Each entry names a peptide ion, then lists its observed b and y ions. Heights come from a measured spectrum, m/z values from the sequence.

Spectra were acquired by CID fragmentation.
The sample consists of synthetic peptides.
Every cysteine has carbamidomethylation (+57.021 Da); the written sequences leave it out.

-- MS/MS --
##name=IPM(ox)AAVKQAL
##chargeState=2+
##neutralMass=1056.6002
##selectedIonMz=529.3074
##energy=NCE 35
mz	Relative intensity	annotation
203.139	2	y(2)
211.144	2	b(2)
331.198	2	y(3)
358.180	2	b(3)
424.239	8	y(8)^2
428.241	3	b(8)^2
429.217	5	b(4)
459.293	8	y(4)
463.760	23	b(9)^2
472.765	100	y(9)^2
500.254	7	b(5)
558.361	5	y(5)
599.322	14	b(6)
629.398	6	y(6)
700.435	7	y(7)
727.417	6	b(7)
847.471	8	y(8)
855.476	3	b(8)
926.513	3	b(9)
944.523	2	y(9)

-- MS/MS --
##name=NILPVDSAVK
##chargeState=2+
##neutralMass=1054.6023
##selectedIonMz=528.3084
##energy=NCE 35
mz	Relative intensity	annotation
228.134	35	b(2)
341.218	51	b(3)
358.203	2	y(7)^2
414.745	9	y(8)^2
471.287	1	y(9)^2
519.277	14	y(5)
715.398	100	y(7)
828.483	100	y(8)

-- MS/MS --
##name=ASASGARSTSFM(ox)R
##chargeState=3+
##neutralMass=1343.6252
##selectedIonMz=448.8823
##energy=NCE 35
mz	Relative intensity	annotation
159.076	8	b(2)
317.146	4	b(4)
395.196	2	b(9)^2
438.712	2	b(10)^2
469.223	1	y(3)
486.240	3	y(8)^2
514.751	29	y(9)^2
556.255	4	y(4)
558.267	44	y(10)^2
585.764	1	b(12)^2
593.785	100	y(11)^2
637.301	15	y(12)^2

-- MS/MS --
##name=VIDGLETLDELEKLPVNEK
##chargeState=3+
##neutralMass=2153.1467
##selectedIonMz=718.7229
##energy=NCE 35
mz	Relative intensity	annotation
213.160	2	b(2)
328.187	1	b(3)
385.208	3	b(4)
498.292	2	b(5)
586.320	6	y(5)
627.335	2	b(6)
657.351	4	y(11)^2
699.404	2	y(6)
728.383	1	b(7)
764.417	9	y(13)^2
828.938	20	y(14)^2
885.480	4	y(15)^2
913.991	13	y(16)^2
971.504	100	y(17)^2
1028.046	5	y(18)^2

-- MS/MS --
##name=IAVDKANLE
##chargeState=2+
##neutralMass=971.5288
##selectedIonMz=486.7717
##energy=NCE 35
mz	Relative intensity	annotation
148.060	5	y(1)
185.128	29	b(2)
261.145	8	y(2)
284.197	6	b(3)
356.703	1	b(7)^2
375.187	2	y(3)
394.711	10	y(7)^2
399.224	8	b(4)
413.245	7	b(8)^2
430.230	10	y(8)^2
446.225	4	y(4)
527.319	2	b(5)
574.320	4	y(5)
598.356	3	b(6)
689.346	30	y(6)
712.399	10	b(7)
788.415	100	y(7)
825.483	22	b(8)
859.452	14	y(8)

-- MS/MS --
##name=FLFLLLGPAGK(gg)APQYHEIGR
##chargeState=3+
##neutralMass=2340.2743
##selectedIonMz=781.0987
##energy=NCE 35
mz	Relative intensity	annotation
261.160	4	b(2)
345.224	1	y(3)
387.698	1	y(6)^2
408.228	8	b(3)
474.267	2	y(4)
500.254	5	y(8)^2
521.312	8	b(4)
535.773	3	y(9)^2
611.326	2	y(5)
634.396	21	b(5)
656.841	2	y(10)^2
685.352	12	y(11)^2
720.871	6	y(12)^2
747.480	34	b(6)
769.397	51	y(13)^2
774.389	1	y(6)
797.908	100	y(14)^2
804.502	11	b(7)
854.450	90	y(15)^2
865.985	1	b(15)^2
901.555	2	b(8)
910.992	19	y(16)^2
934.515	2	b(16)^2
967.534	13	y(17)^2
972.592	2	b(9)
999.501	8	y(8)
1029.613	1	b(10)
1041.068	17	y(18)^2
1055.578	2	b(18)^2
1070.538	5	y(9)
1084.089	1	b(19)^2

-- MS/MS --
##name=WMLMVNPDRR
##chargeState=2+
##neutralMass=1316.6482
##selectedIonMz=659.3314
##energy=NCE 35
mz	Relative intensity	annotation
318.127	23	b(2)
331.220	100	y(2)
378.709	2	y(6)^2
431.211	22	b(3)
444.229	9	y(7)^2
446.247	2	y(3)
500.771	15	y(8)^2
543.300	9	y(4)
562.252	9	b(4)
566.292	10	y(9)^2
572.276	7	b(9)^2
661.320	7	b(5)
756.411	4	y(6)
775.363	26	b(6)
872.416	5	b(7)
887.452	4	y(7)
987.443	72	b(8)
1000.536	4	y(8)
1143.544	18	b(9)